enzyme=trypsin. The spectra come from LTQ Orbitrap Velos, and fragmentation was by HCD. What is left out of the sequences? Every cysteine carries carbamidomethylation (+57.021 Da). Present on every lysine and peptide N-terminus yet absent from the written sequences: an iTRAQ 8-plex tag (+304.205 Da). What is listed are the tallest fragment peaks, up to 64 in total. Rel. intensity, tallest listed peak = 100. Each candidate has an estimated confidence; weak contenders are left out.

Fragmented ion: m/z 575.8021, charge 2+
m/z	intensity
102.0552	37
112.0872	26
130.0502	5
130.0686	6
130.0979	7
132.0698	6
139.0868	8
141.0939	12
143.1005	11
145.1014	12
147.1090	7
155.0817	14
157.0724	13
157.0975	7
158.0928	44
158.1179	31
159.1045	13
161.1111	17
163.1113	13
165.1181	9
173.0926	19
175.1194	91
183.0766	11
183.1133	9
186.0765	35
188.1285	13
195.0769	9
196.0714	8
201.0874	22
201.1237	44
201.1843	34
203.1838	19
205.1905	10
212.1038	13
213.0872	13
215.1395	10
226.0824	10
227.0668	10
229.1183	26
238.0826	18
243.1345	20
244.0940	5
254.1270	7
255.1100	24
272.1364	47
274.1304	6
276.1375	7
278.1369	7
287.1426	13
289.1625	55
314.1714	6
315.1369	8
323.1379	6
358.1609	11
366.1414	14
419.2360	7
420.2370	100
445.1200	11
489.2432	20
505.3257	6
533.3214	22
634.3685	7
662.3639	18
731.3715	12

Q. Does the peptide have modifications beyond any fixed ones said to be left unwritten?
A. No, nothing to report.

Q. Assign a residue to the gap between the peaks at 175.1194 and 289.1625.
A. For a gap of 114.0431, the match is asparagine (N), with residue mass 114.0429.

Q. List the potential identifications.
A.
  DLEAENR	secure

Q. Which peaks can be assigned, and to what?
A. y1 175.1194, y2 289.1625, y4 489.2432, y6 731.3715, b1 420.2370, b2 533.3214, b3 662.3639, y1-NH3 158.0928, y2-NH3 272.1364, a2 505.3257, a3 634.3685, internal LEA 314.1714, E immonium 102.0552, R-NH3 immonium 112.0872

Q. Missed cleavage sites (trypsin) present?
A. None.

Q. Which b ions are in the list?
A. b1, b2 and b3.